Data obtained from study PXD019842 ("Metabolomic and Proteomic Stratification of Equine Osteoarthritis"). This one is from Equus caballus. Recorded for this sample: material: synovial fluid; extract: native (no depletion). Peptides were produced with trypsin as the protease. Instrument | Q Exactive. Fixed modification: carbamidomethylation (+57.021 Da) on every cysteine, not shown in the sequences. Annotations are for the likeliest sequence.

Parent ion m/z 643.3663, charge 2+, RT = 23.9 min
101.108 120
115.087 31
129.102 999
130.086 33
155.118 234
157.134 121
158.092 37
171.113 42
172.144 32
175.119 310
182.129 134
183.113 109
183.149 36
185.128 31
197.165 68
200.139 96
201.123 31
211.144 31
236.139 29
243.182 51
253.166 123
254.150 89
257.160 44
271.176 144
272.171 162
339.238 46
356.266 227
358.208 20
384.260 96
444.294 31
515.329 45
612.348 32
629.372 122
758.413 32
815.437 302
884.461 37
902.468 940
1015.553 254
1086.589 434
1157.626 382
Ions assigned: {"175.119": "y(1)", "444.294": "y(4)", "515.329": "y(5)", "629.372": "y(6)", "758.413": "y(7)", "815.437": "y(8)", "902.468": "y(9)", "1015.553": "y(10)", "1086.589": "y(11)", "1157.626": "y(12)", "200.139": "b(2)", "271.176": "b(3)", "384.260": "b(4)", "158.092": "y(1)-NH3", "257.160": "y(2)-NH3", "612.348": "y(6)-NH3", "884.461": "y(9)-H2O", "182.129": "b(2)-H2O", "183.113": "b(2)-NH3", "253.166": "b(3)-H2O", "254.150": "b(3)-NH3", "101.108": "a(1)", "172.144": "a(2)", "243.182": "a(3)", "356.266": "a(4)", "157.134": "int(AI-CO)", "171.113": "int(GL)", "185.128": "int(AI)", "201.123": "int(IS)"}
Putative peptide: KAAISGENAGLVR (confident, 99%)
Molecular formula: C54H96N18O18
Error: +2.4 ppm
Bond coverage: 10 of 12
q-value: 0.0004
Protein's organism: Equus caballus
Precursor neutral mass: 1284.718 Da